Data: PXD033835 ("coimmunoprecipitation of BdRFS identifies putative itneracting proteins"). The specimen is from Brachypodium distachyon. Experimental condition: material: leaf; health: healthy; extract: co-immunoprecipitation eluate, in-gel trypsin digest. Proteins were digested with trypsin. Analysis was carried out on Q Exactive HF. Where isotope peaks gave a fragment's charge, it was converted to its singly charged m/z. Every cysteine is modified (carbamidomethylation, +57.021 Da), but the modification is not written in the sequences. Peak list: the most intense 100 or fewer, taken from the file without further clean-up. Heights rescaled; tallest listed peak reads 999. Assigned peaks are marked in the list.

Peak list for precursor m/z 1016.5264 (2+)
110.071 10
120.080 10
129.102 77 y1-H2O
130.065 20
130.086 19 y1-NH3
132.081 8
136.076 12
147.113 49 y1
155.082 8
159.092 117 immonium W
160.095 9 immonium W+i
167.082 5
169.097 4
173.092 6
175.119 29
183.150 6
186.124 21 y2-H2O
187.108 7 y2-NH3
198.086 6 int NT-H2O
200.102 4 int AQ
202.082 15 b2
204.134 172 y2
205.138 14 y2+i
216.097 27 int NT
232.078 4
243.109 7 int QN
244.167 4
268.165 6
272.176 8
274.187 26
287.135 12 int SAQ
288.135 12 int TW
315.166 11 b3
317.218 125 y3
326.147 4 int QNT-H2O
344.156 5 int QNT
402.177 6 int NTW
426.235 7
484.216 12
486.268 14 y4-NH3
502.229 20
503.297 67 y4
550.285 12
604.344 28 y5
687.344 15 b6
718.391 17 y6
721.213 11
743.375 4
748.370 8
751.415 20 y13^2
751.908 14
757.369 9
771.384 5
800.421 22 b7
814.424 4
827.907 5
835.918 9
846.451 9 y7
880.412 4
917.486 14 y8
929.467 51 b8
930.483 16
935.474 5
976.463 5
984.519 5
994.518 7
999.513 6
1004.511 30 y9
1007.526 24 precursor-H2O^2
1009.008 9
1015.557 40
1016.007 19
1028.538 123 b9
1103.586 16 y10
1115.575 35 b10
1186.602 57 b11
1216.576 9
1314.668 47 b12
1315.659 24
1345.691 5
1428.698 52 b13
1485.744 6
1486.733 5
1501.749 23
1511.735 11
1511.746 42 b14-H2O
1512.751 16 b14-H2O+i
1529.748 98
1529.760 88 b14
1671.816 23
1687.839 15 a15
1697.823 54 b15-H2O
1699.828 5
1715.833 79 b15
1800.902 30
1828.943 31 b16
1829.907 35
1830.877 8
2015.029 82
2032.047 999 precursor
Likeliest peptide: NSLTDRIEVSAQNTWIGK (confidence 0.99)
Modified residues: none
Chemical formula: C87H142N26O30
Explained intensity: 78%
Cleavages seen: 15 of 17
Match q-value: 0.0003
Protein match: Triosephosphate isomerase (LOC100829343, I1IS83)
Residues: 100-117
Organism: Brachypodium distachyon
Precursor neutral mass: 2031.038 Da
Stretches of unproven order: N1-S2, T4-D5